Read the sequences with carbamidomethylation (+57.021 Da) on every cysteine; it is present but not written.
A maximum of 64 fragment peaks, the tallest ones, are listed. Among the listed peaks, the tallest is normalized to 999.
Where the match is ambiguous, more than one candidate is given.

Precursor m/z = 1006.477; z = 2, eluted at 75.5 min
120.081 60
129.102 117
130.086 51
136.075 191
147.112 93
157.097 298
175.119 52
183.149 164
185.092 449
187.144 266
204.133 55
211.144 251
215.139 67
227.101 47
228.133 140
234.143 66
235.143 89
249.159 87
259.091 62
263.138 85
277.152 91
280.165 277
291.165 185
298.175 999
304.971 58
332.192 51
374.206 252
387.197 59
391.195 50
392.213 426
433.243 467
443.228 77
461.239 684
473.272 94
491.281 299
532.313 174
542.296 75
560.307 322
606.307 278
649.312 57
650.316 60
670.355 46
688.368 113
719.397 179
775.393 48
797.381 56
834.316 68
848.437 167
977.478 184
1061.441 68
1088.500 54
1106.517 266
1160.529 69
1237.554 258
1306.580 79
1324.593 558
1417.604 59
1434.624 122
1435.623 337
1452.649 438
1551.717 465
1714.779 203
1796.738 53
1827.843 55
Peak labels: 129.102 [y1-H2O] | 130.086 [y1-NH3] | 136.075 [immonium Y] | 147.112 [y1] | 157.097 [a2] | 183.149 [internal PL-CO] | 185.092 [b2] | 211.144 [internal PL] | 228.133 [internal VQ] | 234.143 [y2] | 235.143 [internal YV-CO] | 249.159 [internal LY-CO] | 259.091 [internal EE] | 263.138 [internal YV] | 277.152 [internal LY] | 280.165 [b3-H2O] | 291.165 [y3] | 298.175 [b3] | 374.206 [y4-H2O] | 391.195 [internal YVQ] | 392.213 [y4] | 433.243 [a4] | 443.228 [b4-H2O] | 461.239 [b4] | 473.272 [y5-H2O] | 491.281 [y5] | 532.313 [a5] | 542.296 [b5-H2O] | 560.307 [b5] | 606.307 [y6] | 670.355 [b6-H2O] | 688.368 [b6] | 719.397 [y7] | 775.393 [b7] | 848.437 [y8] | 977.478 [y9] | 1088.500 [y10-H2O] | 1106.517 [y10] | 1237.554 [y11] | 1306.580 [y12-H2O] | 1324.593 [y12] | 1435.623 [y13-NH3] | 1452.649 [y13] | 1551.717 [y14] | 1714.779 [y15]
Leading candidate: SPLYVQSMEEELDVTGSK
Conf.: 0.99
Monoisotopic mass: 2010.9456 Da
Bonds covered: 16 of 17
Organism: Mus musculus
Precursor neutral mass: 2010.939 Da
Order taken from the database: S1-P2

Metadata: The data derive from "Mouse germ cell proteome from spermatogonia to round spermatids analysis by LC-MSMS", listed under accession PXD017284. Sample organism: Mus musculus. Experimental condition: material: male germ cells; time: round spermatids; fraction: fraction 1. Enzyme used for proteolysis: trypsin. The instrument in this experiment was Q Exactive HF; ions were fragmented by HCD.